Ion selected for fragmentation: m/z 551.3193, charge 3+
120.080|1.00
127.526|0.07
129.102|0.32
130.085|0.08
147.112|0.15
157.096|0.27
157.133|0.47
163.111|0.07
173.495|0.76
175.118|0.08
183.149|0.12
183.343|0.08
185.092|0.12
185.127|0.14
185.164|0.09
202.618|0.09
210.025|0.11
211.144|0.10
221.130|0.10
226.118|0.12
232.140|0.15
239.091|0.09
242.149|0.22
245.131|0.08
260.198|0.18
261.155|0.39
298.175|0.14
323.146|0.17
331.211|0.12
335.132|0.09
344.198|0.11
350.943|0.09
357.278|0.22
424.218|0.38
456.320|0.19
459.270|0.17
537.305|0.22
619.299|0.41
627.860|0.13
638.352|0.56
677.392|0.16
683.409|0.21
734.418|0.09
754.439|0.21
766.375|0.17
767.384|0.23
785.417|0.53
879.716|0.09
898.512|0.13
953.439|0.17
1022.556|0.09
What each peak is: 120.080 [F immonium] | 129.102 [y1-H2O] | 130.085 [y1-NH3] | 147.112 [y1] | 157.133 [a2] | 185.127 [b2] | 242.149 [int. IQ] | 261.155 [y2] | 424.218 [y3] | 537.305 [y4] | 638.352 [y5] | 683.409 [b7] | 734.418 [y13(2+)] | 754.439 [b8] | 785.417 [y6] | 898.512 [y7] | 1022.556 [y9-H2O]
Putative peptide: AIIQVSAALFTLYNK [0.99]
PTMs: none
Chemical formula: C78H126N18O21
Monoisotopic mass: 1650.9345 Da
Error: +1.0 ppm
Explained intensity: 49%
Bonds covered: 9 of 14
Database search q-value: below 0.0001
Protein: Nck-associated protein 1-like (Nckap1l, Q8K1X4)
Precursor neutral mass: 1650.936 Da

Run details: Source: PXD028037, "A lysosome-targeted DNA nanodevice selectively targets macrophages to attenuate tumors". The sample was obtained from Mus musculus. The study asks why tumor-associated macrophages cross-present antigens poorly, linking this to hyperactive lysosomal cysteine protease activity, and tests a lysosome-targeted DNA nanodevice (E64-DNA) that inhibits these proteases in mouse tumor models. Proteomics compared whole-cell lysates of M1 and M2 bone marrow-derived macrophages and sorted M1-like and M2-like tumor-associated macrophages. Enzymatic digestion was performed using trypsin. Instrument used: Orbitrap Fusion Lumos. Fragmentation used: HCD.